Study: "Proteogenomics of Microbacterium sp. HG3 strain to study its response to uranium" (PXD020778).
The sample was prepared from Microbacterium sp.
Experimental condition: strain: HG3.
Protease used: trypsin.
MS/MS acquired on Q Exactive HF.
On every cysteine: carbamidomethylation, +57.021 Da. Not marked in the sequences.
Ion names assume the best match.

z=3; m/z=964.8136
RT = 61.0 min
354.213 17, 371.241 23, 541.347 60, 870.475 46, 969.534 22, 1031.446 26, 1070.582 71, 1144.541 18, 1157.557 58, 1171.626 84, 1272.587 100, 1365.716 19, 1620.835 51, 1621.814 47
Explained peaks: 371.241 -> y3 | 541.347 -> y5 | 870.475 -> y8 | 969.534 -> y9 | 1070.582 -> y10 | 1171.626 -> y11 | 1365.716 -> y13 | 1620.835 -> y16 | 1031.446 -> b9 | 1144.541 -> b10 | 1272.587 -> b11 | 354.213 -> y3-17
Likeliest peptide: DPAERDFAELQPGTGHTTVVDDVAPVR, 90%
Molecular formula: C124H194N36O44
Error: +4.8 ppm
Backbone bonds with an ion: 10 of 26
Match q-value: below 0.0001
Stretches of unproven order: D1-E9, P12-T14, G15-H16, V20-D22, V23-A24, P25-R27